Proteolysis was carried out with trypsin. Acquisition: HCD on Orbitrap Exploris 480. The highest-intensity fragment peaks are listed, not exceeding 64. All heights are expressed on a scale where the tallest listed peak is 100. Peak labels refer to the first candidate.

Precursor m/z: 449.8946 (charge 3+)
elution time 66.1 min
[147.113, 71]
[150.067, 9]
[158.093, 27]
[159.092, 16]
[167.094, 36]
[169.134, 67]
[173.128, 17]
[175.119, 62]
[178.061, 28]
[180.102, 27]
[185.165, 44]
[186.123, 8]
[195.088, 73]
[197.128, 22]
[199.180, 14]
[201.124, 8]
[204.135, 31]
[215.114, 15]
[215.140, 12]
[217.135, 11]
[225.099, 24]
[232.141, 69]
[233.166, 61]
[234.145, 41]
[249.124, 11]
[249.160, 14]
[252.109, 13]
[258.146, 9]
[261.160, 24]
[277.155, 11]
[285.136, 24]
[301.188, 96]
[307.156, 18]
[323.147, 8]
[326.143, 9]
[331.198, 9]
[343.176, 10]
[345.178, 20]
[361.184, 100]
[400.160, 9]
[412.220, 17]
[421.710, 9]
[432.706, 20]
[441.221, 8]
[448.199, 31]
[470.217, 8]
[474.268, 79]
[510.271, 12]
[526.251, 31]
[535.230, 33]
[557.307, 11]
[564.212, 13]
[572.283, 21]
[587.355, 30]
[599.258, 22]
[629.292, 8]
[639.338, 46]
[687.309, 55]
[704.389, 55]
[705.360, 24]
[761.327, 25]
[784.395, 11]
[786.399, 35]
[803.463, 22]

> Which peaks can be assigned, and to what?
  158.093 y1-NH3
  175.119 y1
  215.114 y2-NH3
  232.141 y2
  343.176 y3-H2O
  361.184 y3
  448.199 b3
  474.268 y4
  510.271 y9-H2O++
  535.230 b4
  587.355 y5
  639.338 internal-PELLEG
  761.327 b6

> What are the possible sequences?
YFHSPELLEGR - 99%

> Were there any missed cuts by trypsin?
None.

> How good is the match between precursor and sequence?
The computed m/z is 449.8946; the error is therefore +0.1 ppm.